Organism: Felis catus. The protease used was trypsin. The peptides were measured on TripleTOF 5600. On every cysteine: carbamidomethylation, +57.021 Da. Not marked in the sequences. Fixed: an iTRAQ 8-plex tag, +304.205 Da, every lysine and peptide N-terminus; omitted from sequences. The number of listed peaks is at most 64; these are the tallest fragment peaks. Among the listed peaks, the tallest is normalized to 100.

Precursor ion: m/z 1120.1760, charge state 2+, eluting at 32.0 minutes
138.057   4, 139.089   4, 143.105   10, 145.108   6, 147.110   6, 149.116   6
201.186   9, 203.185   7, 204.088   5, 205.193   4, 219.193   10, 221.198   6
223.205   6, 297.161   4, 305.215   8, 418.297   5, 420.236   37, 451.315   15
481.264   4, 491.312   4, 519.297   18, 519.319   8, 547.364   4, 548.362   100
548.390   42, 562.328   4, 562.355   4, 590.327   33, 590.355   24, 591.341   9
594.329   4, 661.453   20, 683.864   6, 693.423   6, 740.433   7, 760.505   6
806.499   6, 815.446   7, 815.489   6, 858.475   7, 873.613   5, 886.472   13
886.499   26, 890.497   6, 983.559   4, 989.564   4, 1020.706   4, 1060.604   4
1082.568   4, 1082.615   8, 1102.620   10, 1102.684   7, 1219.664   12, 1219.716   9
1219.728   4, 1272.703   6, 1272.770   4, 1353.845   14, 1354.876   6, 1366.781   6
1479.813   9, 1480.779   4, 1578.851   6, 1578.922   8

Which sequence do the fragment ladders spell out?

Precursor m/z = 1120.1760, charge = 2+, neutral mass = 2238.337 Da.

The y series goes from the C-terminus, and its starting value is water plus a proton (19.018):
y1 451.315: +432.297 = K(+304.21)
y2 548.362: +97.047 = P
y3 661.453: +113.091 = L/I
y4 760.505: +99.052 = V
y(n) 1353.845: +593.340 = a gap, not read here
Last y ion to whole peptide (MH+): 885.50 = a gap, not read here

For the b series, read from the N-terminus and start from a proton (1.007):
b1 420.236: +419.229 = D with the terminal +304.21
b2 519.297: +99.061 = V
b(n) 815.446: +296.149 = a gap, not read here
b(n) 886.499: +71.053 = A
b(n) 983.559: +97.060 = P
b(n) 1082.615: +99.056 = V
b(n) 1219.664: +137.049 = H
b(n) 1479.813: +260.149 = tentatively F + L/I, order unknown

That gives DV(296.149 Da)APVH(260.149 Da)VLPK; these steps do not settle the rest. L stands for leucine or isoleucine, which have the same mass.

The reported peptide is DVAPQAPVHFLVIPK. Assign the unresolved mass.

The gap of 296.149 is APQ, calculated 296.148.
The gap of 260.149 is FL, calculated 260.152.
Its calculated mass is 2238.335 Da, and the precursor gives 2238.337.

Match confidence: almost certain
Assigned peaks: 420.236 b1, 451.315 y1, 491.312 a2, 519.297 b2, 548.362 y2, 562.355 a3, 590.355 b3, 661.453 y3, 683.864 b10²⁺, 760.505 y4, 815.446 b5, 873.613 y5, 886.499 b6, 983.559 b7, 1082.615 b8, 1219.664 b9, 1353.845 y9, 1479.813 b11, 1578.922 b12